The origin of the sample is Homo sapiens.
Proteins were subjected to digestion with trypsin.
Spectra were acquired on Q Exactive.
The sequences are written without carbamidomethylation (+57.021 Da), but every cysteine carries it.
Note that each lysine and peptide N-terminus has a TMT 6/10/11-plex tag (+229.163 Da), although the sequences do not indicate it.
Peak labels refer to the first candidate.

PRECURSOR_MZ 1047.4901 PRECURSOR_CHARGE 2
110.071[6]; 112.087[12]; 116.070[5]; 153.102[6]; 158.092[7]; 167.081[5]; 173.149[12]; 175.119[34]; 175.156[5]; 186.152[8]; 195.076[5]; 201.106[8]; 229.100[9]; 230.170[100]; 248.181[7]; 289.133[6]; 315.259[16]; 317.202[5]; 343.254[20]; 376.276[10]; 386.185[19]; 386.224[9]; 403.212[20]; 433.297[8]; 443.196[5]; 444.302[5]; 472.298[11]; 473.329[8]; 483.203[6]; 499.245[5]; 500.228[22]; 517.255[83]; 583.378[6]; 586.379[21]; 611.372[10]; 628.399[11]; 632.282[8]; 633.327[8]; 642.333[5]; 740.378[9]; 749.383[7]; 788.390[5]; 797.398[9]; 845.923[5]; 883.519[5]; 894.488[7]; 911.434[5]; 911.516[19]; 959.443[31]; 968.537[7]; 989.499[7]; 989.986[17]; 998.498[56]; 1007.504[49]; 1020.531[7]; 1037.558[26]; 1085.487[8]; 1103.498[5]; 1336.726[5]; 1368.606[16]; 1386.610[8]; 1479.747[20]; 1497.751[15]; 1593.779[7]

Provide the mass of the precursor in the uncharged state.
2092.966 Da, the result of (m/z minus 1.00728) times 2.

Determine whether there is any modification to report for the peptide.
Yes, as follows: phosphorylation on S8.

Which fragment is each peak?
  175.12 y(1) +R
  403.21 y(3) +PM
  517.26 y(4) +N
  632.28 y(5) +D
  959.44 y(8) +PMV
  343.25 b(1) +I
  472.30 b(2) +E
  628.40 b(3) +R
  911.52 b(6) +PGE
  968.54 b(7) +G
  158.09 y(1)-NH3
  289.13 y(2)-NH3
  386.19 y(3)-NH3
  499.25 y(4)-H2O
  500.23 y(4)-NH3
  1085.49 y(10)-H3PO4
  1368.61 y(13)-H3PO4
  611.37 b(3)-NH3
  894.49 b(6)-NH3
  1037.56 b(8)-H3PO4
  633.33 b(10)-H3PO4++
  1479.75 b(12)-H3PO4
  740.38 b(12)-H3PO4++
  1593.78 b(13)-H3PO4
  797.40 b(13)-H3PO4++
  845.92 b(14)-H3PO4++
  315.26 a(1)
  444.30 a(2)
  883.52 a(6)
  998.50 parent-H3PO4++
  201.11 PM-CO internal
  229.10 PM internal
  443.20 PMVD internal
  112.09 Imm-R-NH3
  230.17 whole tag

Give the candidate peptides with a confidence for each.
{"IERPGEGS(+79.97)PMVDNPMR": "almost certain, 99%"}

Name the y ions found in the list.
y1, y3, y4, y5 and y8.

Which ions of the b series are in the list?
b1, b2, b3, b6 and b7.

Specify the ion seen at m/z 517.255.
m/z 517.255 is labelled y(4), which refers to the last 4 residues (NPMR), charge 1+.

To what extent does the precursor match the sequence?
A theoretical m/z of 1047.4892 puts the error at +0.9 ppm.